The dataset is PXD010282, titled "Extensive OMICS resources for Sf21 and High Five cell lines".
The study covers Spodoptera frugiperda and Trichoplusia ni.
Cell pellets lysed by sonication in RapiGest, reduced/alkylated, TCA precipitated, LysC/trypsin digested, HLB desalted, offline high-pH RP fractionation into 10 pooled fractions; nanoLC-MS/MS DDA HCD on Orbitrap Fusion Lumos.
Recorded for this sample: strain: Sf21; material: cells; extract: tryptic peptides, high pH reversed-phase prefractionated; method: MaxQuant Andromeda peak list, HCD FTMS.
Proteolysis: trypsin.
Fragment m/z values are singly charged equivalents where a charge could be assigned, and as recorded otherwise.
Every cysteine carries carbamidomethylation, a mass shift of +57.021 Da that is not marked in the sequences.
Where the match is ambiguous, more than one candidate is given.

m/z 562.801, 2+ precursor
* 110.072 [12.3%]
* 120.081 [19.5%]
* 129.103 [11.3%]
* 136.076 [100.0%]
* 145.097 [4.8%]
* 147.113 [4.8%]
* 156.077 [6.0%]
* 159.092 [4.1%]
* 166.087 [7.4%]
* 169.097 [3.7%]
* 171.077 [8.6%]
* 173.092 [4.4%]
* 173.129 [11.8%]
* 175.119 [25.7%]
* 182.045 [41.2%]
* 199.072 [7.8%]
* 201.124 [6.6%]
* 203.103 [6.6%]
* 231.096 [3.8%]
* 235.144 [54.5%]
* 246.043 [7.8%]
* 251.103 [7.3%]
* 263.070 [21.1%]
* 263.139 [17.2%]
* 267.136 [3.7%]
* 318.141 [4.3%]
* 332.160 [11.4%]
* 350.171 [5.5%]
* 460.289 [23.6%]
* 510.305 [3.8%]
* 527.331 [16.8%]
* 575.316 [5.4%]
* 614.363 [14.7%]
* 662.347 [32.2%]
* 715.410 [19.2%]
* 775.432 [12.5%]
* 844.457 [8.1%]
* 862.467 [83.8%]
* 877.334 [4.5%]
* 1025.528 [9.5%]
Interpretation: VYSISDTIAR
ID confidence: 90%
Close rivals: VYSISDTLAR [5%]
Mass alone cannot separate the I and L versions.
Modified residues: none
Chemical formula: C49H81N13O17
Theoretical neutral mass: 1123.5873 Da
Matched intensity: 63%
Annotated peaks, taking the likeliest candidate: 175.119 is y1, 460.289 is y4, 575.316 is y5, 662.347 is y6, 775.432 is y7, 862.467 is y8, 1025.528 is y9, 263.139 is b2, 350.171 is b3, 844.457 is y8-H2O, 332.160 is b3-H2O, 235.144 is a2, 173.129 is int SI-CO, 201.124 is int SI, 251.103 is int YS, 136.076 is immonium Y